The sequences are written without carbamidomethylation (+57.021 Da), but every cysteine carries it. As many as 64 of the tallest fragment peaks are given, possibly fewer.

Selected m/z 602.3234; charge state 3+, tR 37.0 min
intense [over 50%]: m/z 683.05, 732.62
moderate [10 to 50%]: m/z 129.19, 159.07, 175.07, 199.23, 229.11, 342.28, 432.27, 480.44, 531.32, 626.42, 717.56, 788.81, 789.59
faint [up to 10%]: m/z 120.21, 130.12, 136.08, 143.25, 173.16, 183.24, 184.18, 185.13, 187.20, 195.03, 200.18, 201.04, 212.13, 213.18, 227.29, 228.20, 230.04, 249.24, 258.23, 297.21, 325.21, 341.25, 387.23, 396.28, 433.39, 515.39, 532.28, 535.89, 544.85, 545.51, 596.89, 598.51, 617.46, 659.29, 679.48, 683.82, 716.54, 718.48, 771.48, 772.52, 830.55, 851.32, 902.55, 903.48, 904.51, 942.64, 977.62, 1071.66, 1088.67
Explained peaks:
136.08 Imm-Y
175.07 y1
201.04 a2
212.13 b2-NH3
229.11 b2
325.21 b3-NH3
342.28 b3
480.44 y8(2+)
531.32 y4
532.28 y4 iso1
544.85 y9(2+)
626.42 y10(2+)
683.05 y11(2+)
717.56 b6
718.48 b6 iso1
732.62 y12(2+)
788.81 y13(2+)
902.55 y7
903.48 b8
1088.67 y9
Peptide call: NNIVIYEGELESLRR (0.99)
PTMs: none | Chemical formula: C78H129N23O26 | Intensity explained: 58% | Bonds covered: 9 of 14 | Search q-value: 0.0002 | Neutral mass: 1803.948 Da | Residues the ladder does not order: E9-E11, S12-R14

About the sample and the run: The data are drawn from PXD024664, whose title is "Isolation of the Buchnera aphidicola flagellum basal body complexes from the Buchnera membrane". The sample was obtained from Buchnera aphidicola str. APS (Acyrthosiphon pisum). enzyme=trypsin. The peptides were measured on Orbitrap Fusion. Fragment tolerance: 0.5 m/z.